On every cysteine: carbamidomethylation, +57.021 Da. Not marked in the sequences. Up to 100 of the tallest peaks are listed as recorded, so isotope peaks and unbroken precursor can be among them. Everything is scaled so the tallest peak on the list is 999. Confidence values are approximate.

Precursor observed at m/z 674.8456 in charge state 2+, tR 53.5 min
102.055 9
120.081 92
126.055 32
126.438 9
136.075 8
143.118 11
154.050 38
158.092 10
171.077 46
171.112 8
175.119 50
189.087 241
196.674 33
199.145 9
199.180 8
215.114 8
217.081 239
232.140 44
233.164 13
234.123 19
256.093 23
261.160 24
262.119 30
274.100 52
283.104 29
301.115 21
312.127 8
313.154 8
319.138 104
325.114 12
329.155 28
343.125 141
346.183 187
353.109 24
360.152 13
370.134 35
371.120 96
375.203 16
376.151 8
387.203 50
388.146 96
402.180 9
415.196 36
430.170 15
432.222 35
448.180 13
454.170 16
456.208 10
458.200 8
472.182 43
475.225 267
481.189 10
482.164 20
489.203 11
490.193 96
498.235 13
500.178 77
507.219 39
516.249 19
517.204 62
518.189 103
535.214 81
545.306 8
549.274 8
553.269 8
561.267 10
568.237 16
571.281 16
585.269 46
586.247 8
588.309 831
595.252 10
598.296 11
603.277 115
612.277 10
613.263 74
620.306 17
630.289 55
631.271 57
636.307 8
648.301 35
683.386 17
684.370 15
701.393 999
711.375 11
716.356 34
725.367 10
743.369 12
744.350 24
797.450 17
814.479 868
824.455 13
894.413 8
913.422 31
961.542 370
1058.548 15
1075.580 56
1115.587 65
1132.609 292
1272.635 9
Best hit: SEGNFLILENGR - 99%
Theoretical neutral mass: 1347.6783 Da
Cleavages seen: 10 of 11
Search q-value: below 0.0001
Observed mass: 1347.677 Da
Fragment matches: 102.055 is E immonium, 120.081 is F immonium, 158.092 is y1-NH3, 175.119 is y1, 189.087 is a2, 215.114 is y2-NH3, 217.081 is b2, 232.140 is y2, 233.164 is FL-CO internal, 234.123 is NF-CO internal, 256.093 is b3-H2O, 261.160 is FL internal, 262.119 is NF internal, 274.100 is b3, 283.104 is EGN-H2O internal, 301.115 is EGN internal, 319.138 is GNF internal, 329.155 is y3-NH3, 346.183 is y3, 360.152 is a4, 370.134 is b4-H2O, 371.120 is b4-NH3, 375.203 is NFL internal, 388.146 is b4, 432.222 is GNFL internal, 448.180 is EGNF internal, 458.200 is y4-NH3, 475.225 is y4, 507.219 is a5, 517.204 is b5-H2O, 518.189 is b5-NH3, 535.214 is b5, 571.281 is y5-NH3, 588.309 is y5, 620.306 is a6, 630.289 is b6-H2O, 631.271 is b6-NH3, 648.301 is b6, 683.386 is y6-H2O, 684.370 is y6-NH3, 701.393 is y6, 743.369 is b7-H2O, 744.350 is b7-NH3, 797.450 is y7-NH3, 814.479 is y7, 961.542 is y8, 1075.580 is y9, 1115.587 is y10-NH3, 1132.609 is y10

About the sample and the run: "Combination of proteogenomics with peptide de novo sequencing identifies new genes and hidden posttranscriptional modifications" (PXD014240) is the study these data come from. Derived from Sordaria macrospora. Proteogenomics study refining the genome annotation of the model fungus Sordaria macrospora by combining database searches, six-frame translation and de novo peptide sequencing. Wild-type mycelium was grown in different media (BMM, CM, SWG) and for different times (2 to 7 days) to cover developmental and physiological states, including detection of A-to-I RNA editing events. Conditions of this sample: strain: R19027 (wild type); genotype: wild type; genome: PRJNA391581; material: mycelium; time: 7 days; medium: BMM liquid medium; method: trypsin digestion, pH 8. The sample was digested using trypsin.